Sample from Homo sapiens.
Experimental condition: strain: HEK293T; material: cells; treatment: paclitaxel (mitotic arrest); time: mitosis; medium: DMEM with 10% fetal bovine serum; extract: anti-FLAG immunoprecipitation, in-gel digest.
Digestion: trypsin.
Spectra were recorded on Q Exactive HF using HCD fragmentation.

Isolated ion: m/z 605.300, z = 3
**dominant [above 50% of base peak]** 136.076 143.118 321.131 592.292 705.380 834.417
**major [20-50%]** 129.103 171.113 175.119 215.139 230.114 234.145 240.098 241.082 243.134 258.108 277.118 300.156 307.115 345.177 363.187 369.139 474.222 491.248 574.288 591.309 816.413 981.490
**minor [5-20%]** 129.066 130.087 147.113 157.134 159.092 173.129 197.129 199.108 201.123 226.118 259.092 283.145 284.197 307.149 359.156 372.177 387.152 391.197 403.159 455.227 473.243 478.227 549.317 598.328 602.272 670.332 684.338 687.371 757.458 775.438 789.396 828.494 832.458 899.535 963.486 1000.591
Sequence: GLLEEQYFELTQESK (prob. 99%)
Mods: none | Formula: C81H124N18O29 | Theoretical neutral mass: 1812.8782 Da | Matched intensity: 72% | Species: Homo sapiens | Neutral mass: 1812.878 Da | Residues whose order the peaks leave open: G1-L2, E4-Q6
Assignments: 129.10 -> y1-H2O, 130.09 -> y1-NH3, 136.08 -> imm Y, 143.12 -> a2, 147.11 -> y1, 171.11 -> b2, 197.13 -> int. LT-H2O, 215.14 -> int. LT, 230.11 -> int. TQ, 234.15 -> y2, 240.10 -> int. EQ-H2O, 241.08 -> int. EE-H2O, 243.13 -> int. LE, 258.11 -> int. EQ, 259.09 -> int. EE, 277.12 -> int. FE, 284.20 -> b3, 345.18 -> y3-H2O, 359.16 -> int. TQE, 363.19 -> y3, 369.14 -> int. EEQ-H2O, 372.18 -> int. LEE, 387.15 -> int. EEQ, 473.24 -> y4-H2O, 474.22 -> y4-NH3, 491.25 -> y4, 574.29 -> y5-H2O, 592.29 -> y5, 670.33 -> b6, 687.37 -> y6-H2O, 705.38 -> y6, 816.41 -> y7-H2O, 834.42 -> y7, 963.49 -> y8-H2O, 981.49 -> y8